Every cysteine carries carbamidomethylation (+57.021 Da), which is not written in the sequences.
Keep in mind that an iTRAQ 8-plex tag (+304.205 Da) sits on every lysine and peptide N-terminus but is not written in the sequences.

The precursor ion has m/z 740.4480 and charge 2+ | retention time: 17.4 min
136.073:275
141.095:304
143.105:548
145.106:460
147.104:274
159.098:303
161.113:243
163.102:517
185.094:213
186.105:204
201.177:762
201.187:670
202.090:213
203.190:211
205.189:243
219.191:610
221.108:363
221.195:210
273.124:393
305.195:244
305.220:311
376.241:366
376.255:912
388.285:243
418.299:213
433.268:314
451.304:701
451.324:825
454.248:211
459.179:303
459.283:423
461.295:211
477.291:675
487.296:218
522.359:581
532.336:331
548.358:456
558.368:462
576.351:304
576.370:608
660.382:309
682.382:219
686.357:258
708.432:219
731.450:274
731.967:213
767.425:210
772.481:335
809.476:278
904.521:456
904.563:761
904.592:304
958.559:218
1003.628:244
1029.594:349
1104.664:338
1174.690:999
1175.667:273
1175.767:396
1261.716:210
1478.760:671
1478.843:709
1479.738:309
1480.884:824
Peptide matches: {"ATVPVWAK": "very strong"}
Modifications: only the fixed ones; Molecular formula: C56[13C]14H114N16[15N]2O16; Error: -17.3 ppm; Backbone bonds with an ion: 6 of 7; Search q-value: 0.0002; Observed mass: 1478.881 Da; Residues the ladder does not order: P4-V5
Ions assigned: b1 at 376.255, y1 at 451.324, int(PVWA) at 454.248, b2-18 at 459.283, b2 at 477.291, y2 at 522.359, b3 at 576.370, y3 at 708.432, parent-18^2+ at 731.450, b5 at 772.481, y5 at 904.563, b6 at 958.559, y6 at 1003.628, b7 at 1029.594, y7 at 1104.664

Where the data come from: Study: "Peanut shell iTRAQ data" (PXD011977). The sample originates from Arachis hypogaea. Sample conditions: run type: fraction series; material: shell; extract: high-pH reversed-phase peptide fraction; itraq channels: mixed treatment conditions. Digestion: trypsin. Spectrometer: TripleTOF 5600.